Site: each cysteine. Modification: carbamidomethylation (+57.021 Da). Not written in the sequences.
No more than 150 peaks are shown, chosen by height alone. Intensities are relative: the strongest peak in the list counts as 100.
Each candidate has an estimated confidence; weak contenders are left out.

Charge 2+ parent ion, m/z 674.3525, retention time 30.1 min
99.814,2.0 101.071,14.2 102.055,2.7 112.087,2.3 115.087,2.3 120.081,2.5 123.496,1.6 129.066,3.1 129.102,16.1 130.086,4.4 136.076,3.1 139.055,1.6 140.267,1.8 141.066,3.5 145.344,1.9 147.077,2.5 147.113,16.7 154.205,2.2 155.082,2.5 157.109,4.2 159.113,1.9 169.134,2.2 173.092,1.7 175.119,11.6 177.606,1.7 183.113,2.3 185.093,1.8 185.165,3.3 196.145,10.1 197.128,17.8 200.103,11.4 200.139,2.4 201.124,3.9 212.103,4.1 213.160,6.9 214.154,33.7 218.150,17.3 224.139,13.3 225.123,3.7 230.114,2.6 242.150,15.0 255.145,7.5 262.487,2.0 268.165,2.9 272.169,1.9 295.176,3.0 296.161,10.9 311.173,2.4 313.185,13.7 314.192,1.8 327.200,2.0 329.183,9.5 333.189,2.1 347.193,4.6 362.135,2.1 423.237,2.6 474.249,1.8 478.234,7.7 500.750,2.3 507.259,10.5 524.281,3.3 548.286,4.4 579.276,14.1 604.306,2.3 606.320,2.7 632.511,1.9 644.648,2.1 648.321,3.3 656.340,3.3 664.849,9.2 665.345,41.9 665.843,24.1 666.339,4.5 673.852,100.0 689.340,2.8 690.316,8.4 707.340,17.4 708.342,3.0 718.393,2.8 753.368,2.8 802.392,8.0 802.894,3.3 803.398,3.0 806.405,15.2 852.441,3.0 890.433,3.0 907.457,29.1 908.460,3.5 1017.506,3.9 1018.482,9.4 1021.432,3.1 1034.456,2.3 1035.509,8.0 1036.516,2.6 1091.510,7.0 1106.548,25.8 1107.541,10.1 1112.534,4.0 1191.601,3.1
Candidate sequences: {"QLAQTVQTMEAK": "99%"}
PTMs: none | Monoisotopic mass: 1346.6864 Da | Error: +3.0 ppm | Explained intensity: 58% | Cleavages seen: 10 of 11 | Neutral mass: 1346.690 Da
Annotation:
- 101.071: a1
- 102.055: imm(E)
- 129.102: y1-H2O
- 130.086: y1-NH3
- 147.113: y1
- 200.103: int(AQ)
- 200.139: y2-H2O
- 201.124: y2-NH3
- 212.103: int(QT-H2O)
- 214.154: a2
- 218.150: y2
- 224.139: b2-H2O
- 225.123: b2-NH3
- 230.114: int(QT)
- 242.150: b2
- 295.176: b3-H2O
- 296.161: b3-NH3
- 313.185: b3
- 329.183: y3-H2O
- 347.193: y3
- 362.135: int(TME)
- 423.237: b4-H2O
- 478.234: y4
- 524.281: b5-H2O
- 579.276: y5
- 665.345: precursor-H2O++
- 665.843: precursor-H2O++ iso1
- 666.339: precursor-H2O++ iso2
- 690.316: y6-NH3
- 707.340: y6
- 708.342: y6 iso1
- 806.405: y7
- 890.433: y8-NH3
- 907.457: y8
- 908.460: y8 iso1
- 1017.506: y9-H2O
- 1018.482: y9-NH3
- 1035.509: y9
- 1036.516: y9 iso1
- 1106.548: y10
- 1112.534: b10-H2O

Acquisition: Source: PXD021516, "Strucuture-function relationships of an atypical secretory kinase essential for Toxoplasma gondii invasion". The sample was prepared from Toxoplasma gondii GT1. Proteins were digested with trypsin. Measured on Q Exactive Plus.